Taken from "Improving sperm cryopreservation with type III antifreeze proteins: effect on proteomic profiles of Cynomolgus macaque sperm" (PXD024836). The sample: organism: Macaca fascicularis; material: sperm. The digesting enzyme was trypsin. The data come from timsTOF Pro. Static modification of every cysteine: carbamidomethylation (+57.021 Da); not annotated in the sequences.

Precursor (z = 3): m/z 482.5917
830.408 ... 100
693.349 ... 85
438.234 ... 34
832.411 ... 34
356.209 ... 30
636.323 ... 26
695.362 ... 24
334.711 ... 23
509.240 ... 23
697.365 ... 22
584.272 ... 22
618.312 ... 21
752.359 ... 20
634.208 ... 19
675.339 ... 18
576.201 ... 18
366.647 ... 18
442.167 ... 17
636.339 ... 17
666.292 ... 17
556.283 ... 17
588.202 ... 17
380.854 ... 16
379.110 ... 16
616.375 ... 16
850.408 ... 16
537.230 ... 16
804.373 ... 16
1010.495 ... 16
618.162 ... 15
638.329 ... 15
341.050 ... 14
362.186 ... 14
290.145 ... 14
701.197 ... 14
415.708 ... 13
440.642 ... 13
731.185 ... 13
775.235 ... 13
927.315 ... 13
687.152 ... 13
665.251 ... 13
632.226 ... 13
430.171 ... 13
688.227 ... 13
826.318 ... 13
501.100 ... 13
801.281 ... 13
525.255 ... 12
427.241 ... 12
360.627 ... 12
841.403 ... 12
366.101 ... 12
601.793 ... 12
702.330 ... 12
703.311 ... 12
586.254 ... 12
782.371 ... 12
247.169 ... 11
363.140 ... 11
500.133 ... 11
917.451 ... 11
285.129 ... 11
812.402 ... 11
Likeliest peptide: ILELFHGPTGSFK
Reliability: 0.70
Could also be: something else (confidence 0.30)
Matched peaks:
830.408 ... 100 = y8+
693.349 ... 85 = y7+
438.234 ... 34 = y4+
832.411 ... 34 = none
356.209 ... 30 = none
636.323 ... 26 = none
695.362 ... 24 = none
334.711 ... 23 = none
509.240 ... 23 = none
697.365 ... 22 = none
584.272 ... 22 = none
618.312 ... 21 = none
752.359 ... 20 = none
634.208 ... 19 = none
675.339 ... 18 = y7-H2O+
576.201 ... 18 = none
366.647 ... 18 = none
442.167 ... 17 = none
636.339 ... 17 = y6+
666.292 ... 17 = none
556.283 ... 17 = none
588.202 ... 17 = none
380.854 ... 16 = none
379.110 ... 16 = none
616.375 ... 16 = b5+
850.408 ... 16 = none
537.230 ... 16 = none
804.373 ... 16 = none
1010.495 ... 16 = none
618.162 ... 15 = none
638.329 ... 15 = none
341.050 ... 14 = none
362.186 ... 14 = none
290.145 ... 14 = none
701.197 ... 14 = none
415.708 ... 13 = y8++
440.642 ... 13 = none
731.185 ... 13 = none
775.235 ... 13 = none
927.315 ... 13 = none
687.152 ... 13 = none
665.251 ... 13 = none
632.226 ... 13 = none
430.171 ... 13 = none
688.227 ... 13 = none
826.318 ... 13 = none
501.100 ... 13 = none
801.281 ... 13 = none
525.255 ... 12 = none
427.241 ... 12 = none
360.627 ... 12 = none
841.403 ... 12 = none
366.101 ... 12 = none
601.793 ... 12 = y11-NH3++
702.330 ... 12 = none
703.311 ... 12 = none
586.254 ... 12 = none
782.371 ... 12 = none
247.169 ... 11 = none
363.140 ... 11 = none
500.133 ... 11 = none
917.451 ... 11 = none
285.129 ... 11 = none
812.402 ... 11 = y8-H2O+